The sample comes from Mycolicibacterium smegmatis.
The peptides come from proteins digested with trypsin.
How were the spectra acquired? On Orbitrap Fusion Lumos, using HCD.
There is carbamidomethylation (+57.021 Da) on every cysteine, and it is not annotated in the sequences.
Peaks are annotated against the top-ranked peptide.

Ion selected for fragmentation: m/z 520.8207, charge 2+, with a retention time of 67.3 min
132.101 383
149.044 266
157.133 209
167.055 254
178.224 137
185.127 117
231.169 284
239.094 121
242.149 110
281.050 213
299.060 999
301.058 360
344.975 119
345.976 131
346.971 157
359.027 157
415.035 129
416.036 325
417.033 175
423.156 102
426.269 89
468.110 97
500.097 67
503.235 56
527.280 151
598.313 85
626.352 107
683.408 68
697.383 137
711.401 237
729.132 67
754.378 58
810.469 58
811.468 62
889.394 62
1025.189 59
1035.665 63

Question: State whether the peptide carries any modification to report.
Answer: None to report.

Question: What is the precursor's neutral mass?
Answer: Computed: 1039.627 Da. Method: (m/z − 1.00728) × 2.

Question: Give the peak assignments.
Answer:
  132.101 y(1) +I
  231.169 y(2) +V
  185.127 b(2) +AI
  242.149 b(3) +G
  426.269 b(5) +IA
  711.401 b(8) +EGV
  810.469 b(9) +V
  157.133 a(2)
  683.408 a(8)

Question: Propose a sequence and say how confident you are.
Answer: AIGIAEGVVVI - confident

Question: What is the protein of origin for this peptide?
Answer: Acyl-CoA dehydrogenase (fadE24, I7FZC5), residues 455 to 465 (other genes whose proteins hold it: 1).